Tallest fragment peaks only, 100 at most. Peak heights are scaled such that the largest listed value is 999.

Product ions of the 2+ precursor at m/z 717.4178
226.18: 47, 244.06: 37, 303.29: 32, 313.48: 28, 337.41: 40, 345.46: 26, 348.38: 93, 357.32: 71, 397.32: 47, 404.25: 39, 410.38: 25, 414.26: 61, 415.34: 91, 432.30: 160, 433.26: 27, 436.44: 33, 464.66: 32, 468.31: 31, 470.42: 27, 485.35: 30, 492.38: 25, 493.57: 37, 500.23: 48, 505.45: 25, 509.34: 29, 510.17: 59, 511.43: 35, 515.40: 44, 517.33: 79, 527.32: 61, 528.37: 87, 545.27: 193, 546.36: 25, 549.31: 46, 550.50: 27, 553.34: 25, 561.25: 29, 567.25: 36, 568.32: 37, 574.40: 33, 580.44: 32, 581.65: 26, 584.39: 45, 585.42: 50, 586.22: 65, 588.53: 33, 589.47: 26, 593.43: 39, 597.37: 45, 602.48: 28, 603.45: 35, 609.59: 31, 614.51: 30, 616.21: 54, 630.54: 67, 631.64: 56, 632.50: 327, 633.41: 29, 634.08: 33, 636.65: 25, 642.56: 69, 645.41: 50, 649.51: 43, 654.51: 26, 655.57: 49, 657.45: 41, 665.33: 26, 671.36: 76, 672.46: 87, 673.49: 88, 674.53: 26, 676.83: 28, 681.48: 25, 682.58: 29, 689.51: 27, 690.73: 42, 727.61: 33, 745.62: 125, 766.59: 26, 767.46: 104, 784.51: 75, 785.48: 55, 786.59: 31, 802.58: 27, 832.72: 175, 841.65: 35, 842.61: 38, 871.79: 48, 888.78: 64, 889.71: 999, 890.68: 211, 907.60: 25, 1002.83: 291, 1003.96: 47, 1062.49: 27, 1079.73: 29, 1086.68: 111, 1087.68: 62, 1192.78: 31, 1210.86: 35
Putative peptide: STNEIGSIPVVIAK(+6.02) (confidence 99%)
Mods: a heavy SILAC label on K14
From protein: Rho-GTPase-activating protein BAG7 (BAG7, Q12128)
Position in protein: 68-81
Neutral mass: 1432.821 Da
Order taken from the database: S1-N3, P9-V10, A13-K14
Peak identities:
889.71 → y9+
632.50 → y6+
1002.83 → y10+
890.68 → y9+ isotope
545.27 → b5+
832.72 → y8+
432.30 → b4+
745.62 → y7+
415.34 → b4-NH3+
528.37 → b5-NH3+
672.46 → b7-NH3+
671.36 → b7-H2O+
784.51 → b8-H2O+
527.32 → b5-H2O+
414.26 → b4-H2O+
585.42 → b6-NH3+
1003.96 → y10+ isotope
584.39 → b6-H2O+
337.41 → y3+
404.25 → a4+
1210.86 → b12+
436.44 → y4+
574.40 → a6+
303.29 → b3+
1192.78 → b12-H2O+
633.41 → y6+ isotope
1079.73 → b11-H2O+
602.48 → b6+
689.51 → b7+
433.26 → b4+ isotope
802.58 → b8+
546.36 → b5+ isotope

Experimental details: The sample material stems from Saccharomyces cerevisiae. Proteins were subjected to digestion with trypsin. Recorded with CID fragmentation (instrument: LTQ Orbitrap Velos). Low-resolution MS/MS; allow 0.5 m/z on fragment masses.